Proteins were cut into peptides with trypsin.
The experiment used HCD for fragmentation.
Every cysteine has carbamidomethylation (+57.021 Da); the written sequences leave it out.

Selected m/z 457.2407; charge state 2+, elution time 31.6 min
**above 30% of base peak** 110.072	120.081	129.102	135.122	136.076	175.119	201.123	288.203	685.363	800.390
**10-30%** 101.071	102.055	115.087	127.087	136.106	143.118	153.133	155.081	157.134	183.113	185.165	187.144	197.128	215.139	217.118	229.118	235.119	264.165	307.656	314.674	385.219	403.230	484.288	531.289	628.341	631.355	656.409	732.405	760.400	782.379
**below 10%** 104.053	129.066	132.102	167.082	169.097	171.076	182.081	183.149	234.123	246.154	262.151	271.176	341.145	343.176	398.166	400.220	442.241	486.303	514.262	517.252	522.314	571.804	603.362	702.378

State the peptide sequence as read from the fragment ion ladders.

Precursor (2+) at m/z 457.2407: neutral mass 912.467 Da.

We read the y series from the C-terminus, starting from water plus a proton (19.018):
y1 175.119: +156.101 = R
y2 288.203: +113.084 = L/I
y3 403.230: +115.027 = D
y4 531.289: +128.059 = Q
y5 628.341: +97.052 = P
y6 685.363: +57.022 = G
y7 800.390: +115.027 = D
The gap from the last y ion to the whole peptide (MH+) is 113.08, which corresponds to L/I

Spectrum assigned to IDGPQDLR (calc. 912.466 Da). The steps do not tell L from I, so the letters chosen there are not shown by the ladders.

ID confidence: 99%
Fragment assignments:
y(1)+: 175.119
y(2)+: 288.203
y(3)+: 403.230
y(4)+: 531.289
y(5)+: 628.341
y(5)++: 314.674
y(6)+: 685.363
y(7)+: 800.390
b(2)+: 229.118
y(2)-NH3+: 271.176
y(3)-H2O+: 385.219
y(4)-NH3+: 514.262
y(7)-H2O+: 782.379
a(2)+: 201.123
internal GP-CO: 127.087
internal GP: 155.081
internal PQD: 341.145
internal DGPQ: 398.166
Q immonium: 101.071